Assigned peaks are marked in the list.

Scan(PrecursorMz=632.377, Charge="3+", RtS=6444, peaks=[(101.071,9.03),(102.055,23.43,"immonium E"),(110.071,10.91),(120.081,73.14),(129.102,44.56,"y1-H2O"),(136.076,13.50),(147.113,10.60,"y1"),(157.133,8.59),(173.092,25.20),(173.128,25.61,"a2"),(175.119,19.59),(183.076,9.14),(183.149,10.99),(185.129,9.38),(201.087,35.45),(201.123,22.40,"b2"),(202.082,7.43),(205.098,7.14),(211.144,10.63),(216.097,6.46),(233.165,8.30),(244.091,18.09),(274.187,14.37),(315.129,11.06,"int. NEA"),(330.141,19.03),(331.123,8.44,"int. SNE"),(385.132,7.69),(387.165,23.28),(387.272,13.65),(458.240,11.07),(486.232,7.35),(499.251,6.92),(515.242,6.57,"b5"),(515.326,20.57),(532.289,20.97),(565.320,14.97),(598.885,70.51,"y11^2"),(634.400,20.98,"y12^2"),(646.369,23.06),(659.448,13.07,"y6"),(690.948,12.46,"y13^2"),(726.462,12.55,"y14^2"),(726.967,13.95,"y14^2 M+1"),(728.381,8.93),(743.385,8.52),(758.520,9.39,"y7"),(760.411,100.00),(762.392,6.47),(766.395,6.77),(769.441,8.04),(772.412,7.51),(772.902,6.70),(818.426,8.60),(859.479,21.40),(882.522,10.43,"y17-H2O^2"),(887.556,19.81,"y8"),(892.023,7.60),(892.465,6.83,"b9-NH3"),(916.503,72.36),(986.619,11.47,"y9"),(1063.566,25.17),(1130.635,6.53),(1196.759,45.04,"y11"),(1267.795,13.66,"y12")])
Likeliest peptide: LSNEALAPLVEVALKLSK
Confidence: confident
Modifications: none
Theoretical neutral mass: 1894.1139 Da
Matched intensity: 35%
Measured neutral mass: 1894.109 Da
Order not fixed by the main ion series: L1-S2, N3-E4, P8-L9, A13-S17
Likely also present: EAFGVNMQIVR (2+), giving y1 175.12, b2 201.09, y2 274.19, y3 387.27, y4 515.33, y5 646.37, y6 760.41, y7 859.48, y8 916.50, y9 1063.57

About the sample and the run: Conditions of this sample: material: tempeh; extract: SDS lysate, S-Trap tryptic peptides. The protease used was trypsin. Fragment spectra were generated by HCD and measured on Orbitrap Exploris 480.